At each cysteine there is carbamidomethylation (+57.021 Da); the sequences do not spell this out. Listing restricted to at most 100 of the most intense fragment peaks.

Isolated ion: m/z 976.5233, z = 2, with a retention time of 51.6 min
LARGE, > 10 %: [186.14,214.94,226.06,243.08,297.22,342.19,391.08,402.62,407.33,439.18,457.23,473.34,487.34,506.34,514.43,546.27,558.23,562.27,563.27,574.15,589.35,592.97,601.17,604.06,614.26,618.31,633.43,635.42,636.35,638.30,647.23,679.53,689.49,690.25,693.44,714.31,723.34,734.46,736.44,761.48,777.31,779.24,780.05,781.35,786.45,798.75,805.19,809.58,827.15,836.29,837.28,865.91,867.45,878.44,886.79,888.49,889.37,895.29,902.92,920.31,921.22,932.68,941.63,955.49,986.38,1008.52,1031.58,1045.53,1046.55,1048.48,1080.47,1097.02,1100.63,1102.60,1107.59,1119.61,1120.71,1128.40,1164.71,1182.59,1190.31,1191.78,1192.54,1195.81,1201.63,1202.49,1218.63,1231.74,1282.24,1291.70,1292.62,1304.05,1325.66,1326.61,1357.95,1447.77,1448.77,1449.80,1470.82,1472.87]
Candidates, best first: {"LEVYGVTAAQADVEVLFK": "very strong"}
Mods: none
Calculated mass: 1951.0302 Da
Bonds covered: 11 of 17
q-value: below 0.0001
Neutral mass: 1951.032 Da
Residues the ladder does not order: L1-E2, T7-A8, Q10-D12, L16-K18
Labelled peaks: 243.08: b2+ | 1291.70: y12+ | 342.19: b3+ | 1048.48: y9+ | 1119.61: y10+ | 1447.77: y14+ | 1120.71: y10+ iso1 | 635.42: y5+ | 1448.77: y14+ iso1 | 562.27: b5+ | 407.33: y3+ | 506.34: y4+ | 618.31: y5-NH3+ | 1218.63: b12+ | 1102.60: y10-NH3+ | 633.43: a6+ | 487.34: b4-H2O+ | 734.46: y6+

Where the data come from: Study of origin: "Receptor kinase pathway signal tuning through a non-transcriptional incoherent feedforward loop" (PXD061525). The specimen is from Arabidopsis thaliana. The sample: treatment: CLE45 peptide; material: roots; dose: 20 nM; time: 3 h treatment; extract: anti-GFP immunoprecipitate, gel lane 15-250 kDa. For digestion, trypsin was used. Spectra from Orbitrap Fusion. Fragment m/z values are accurate only to about 0.5.